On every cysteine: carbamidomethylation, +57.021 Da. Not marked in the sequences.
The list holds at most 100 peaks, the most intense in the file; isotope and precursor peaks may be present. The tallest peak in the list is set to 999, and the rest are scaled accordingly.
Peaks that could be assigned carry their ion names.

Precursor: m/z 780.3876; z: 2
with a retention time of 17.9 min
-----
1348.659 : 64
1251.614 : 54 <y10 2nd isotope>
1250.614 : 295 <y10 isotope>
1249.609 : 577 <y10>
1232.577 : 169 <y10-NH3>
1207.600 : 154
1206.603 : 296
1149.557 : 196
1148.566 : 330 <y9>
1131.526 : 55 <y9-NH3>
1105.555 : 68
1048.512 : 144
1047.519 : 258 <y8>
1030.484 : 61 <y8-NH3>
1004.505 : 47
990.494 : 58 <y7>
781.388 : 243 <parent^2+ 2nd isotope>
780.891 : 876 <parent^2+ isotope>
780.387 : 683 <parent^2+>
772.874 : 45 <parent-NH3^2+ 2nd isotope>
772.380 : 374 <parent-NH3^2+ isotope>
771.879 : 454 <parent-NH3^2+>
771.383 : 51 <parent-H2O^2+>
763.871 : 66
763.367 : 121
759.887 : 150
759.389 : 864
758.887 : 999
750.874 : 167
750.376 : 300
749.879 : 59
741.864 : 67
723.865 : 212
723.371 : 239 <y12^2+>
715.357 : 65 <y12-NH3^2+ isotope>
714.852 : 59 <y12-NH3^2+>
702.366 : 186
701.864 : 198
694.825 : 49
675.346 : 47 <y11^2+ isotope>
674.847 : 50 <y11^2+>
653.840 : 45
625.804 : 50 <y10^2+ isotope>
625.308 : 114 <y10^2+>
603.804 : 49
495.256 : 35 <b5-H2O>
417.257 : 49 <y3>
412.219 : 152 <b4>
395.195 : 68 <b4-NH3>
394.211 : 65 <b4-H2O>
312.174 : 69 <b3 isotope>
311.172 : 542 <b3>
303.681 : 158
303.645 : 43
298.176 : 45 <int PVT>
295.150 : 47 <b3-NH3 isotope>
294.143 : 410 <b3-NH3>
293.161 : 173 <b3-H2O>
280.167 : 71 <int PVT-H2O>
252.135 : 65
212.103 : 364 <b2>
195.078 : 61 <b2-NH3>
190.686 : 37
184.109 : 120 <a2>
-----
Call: NPVTTGCNQK[Carbamyl]NRK 90%
Modified residues: carbamylation on K10
Calculated monoisotopic mass: 1558.7634 Da
Precursor neutral mass: 1558.761 Da
Order taken from the database: C7-K10, N11-K13

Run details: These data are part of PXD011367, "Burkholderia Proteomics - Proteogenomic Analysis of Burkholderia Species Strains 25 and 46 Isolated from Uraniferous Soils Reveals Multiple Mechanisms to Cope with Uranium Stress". Material from Burkholderia sp. H5.7(2011) was analysed. Experimental condition: strain: SRS-46; genome: SAMN08567954; material: cells; treatment: uranyl nitrate; dose: 1000 µM uranium; time: 1 day; medium: 4 M medium with 0.04% yeast extract. Digest: trypsin. Measurements were performed with Q Exactive as the instrument.